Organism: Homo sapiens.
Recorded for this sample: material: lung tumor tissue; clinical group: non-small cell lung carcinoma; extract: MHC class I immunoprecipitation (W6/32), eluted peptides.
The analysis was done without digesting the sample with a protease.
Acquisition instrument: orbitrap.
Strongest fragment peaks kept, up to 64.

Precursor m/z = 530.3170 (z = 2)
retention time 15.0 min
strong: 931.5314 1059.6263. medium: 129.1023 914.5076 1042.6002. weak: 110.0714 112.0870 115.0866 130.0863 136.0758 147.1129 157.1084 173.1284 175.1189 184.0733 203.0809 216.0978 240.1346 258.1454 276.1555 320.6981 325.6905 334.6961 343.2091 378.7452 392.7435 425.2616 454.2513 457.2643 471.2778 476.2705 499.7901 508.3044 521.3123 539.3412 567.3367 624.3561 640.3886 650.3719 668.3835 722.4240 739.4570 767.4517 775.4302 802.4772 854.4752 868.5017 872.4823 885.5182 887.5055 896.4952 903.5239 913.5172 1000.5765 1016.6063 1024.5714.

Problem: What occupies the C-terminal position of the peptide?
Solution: K, lysine.

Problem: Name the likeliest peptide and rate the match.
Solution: RTGRITVEK (firm)

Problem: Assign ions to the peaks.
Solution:
| m/z | ion |
|---|---|
| 112.0870 | imm R-NH3 |
| 129.1023 | y1-H2O |
| 130.0863 | y1-NH3 |
| 147.1129 | y1 |
| 258.1454 | y2-H2O |
| 276.1555 | y2 |
| 334.6961 | b6-NH3++ |
| 343.2091 | b6++ |
| 392.7435 | b7++ |
| 454.2513 | b4-NH3 |
| 457.2643 | b8++ |
| 471.2778 | b4 |
| 476.2705 | y4 |
| 521.3123 | parent-H2O++ |
| 567.3367 | b5-NH3 |
| 668.3835 | b6-NH3 |
| 767.4517 | b7-NH3 |
| 802.4772 | y7 |
| 885.5182 | y8-H2O |
| 896.4952 | b8-NH3 |
| 903.5239 | y8 |
| 913.5172 | b8 |
| 1059.6263 | parent |

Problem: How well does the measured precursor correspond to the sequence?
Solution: Expected m/z 530.3171; deviation -0.2 ppm.

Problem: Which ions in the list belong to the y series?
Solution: y1, y2, y4, y7 and y8.